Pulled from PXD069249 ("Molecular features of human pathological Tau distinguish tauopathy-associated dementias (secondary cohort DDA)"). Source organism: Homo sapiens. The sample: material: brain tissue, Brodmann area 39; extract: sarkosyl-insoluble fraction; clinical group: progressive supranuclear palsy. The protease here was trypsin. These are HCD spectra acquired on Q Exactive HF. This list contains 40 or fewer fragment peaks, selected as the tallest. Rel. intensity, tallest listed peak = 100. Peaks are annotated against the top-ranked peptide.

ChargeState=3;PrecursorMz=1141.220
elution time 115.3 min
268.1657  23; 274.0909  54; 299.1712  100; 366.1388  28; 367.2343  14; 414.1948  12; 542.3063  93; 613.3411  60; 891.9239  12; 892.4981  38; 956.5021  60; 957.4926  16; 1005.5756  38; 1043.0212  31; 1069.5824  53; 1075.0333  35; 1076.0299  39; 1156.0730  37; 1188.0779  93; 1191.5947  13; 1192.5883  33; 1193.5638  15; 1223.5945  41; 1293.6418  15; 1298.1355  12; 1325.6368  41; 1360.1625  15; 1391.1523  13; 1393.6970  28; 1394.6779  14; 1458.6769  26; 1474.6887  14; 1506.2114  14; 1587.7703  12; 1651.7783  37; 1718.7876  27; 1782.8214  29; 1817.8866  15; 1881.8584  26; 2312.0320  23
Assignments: 268.1657 [int. PAV], 299.1712 [b3], 367.2343 [int. PAVV], 414.1948 [int. ALND], 542.3063 [y5], 613.3411 [y6], 891.9239 [y17 2+], 892.4981 [y9-CH4SO], 956.5021 [y9], 1069.5824 [y10], 1075.0333 [y21 2+], 1156.0730 [y23-CH4SO 2+], 1188.0779 [y23 2+], 1191.5947 [y24-CH4SO 2+], 1223.5945 [y24 2+], 1293.6418 [y26-CH4SO 2+], 1325.6368 [y26 2+], 1391.1523 [y27 2+], 1393.6970 [y14-CH4SO], 1651.7783 [y16], 1782.8214 [y17], 1817.8866 [y18-CH4SO], 1881.8584 [y18]
Candidates, best first:
- VQALNDMGFAPEPAVVMGHSGEDLPM[Oxidation]VAPGNVR: high
Mods: oxidation on M26 | Molecular formula: C147H233N41O47S3 | Theoretical neutral mass: 3420.6265 Da | Share of listed intensity explained: 68% | Cleavages seen: 13 of 32 | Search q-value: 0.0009 | Protein match: Neuronal cell adhesion molecule (NRCAM, Q92823) | Location: 821-853 | Taxon: Homo sapiens | Precursor neutral mass: 3420.638 Da | Stretches of unproven order: V1-A3, L4-D6, G8-F9, P11-E12, P13-V15, G18-D23, P25-V27, P29-R33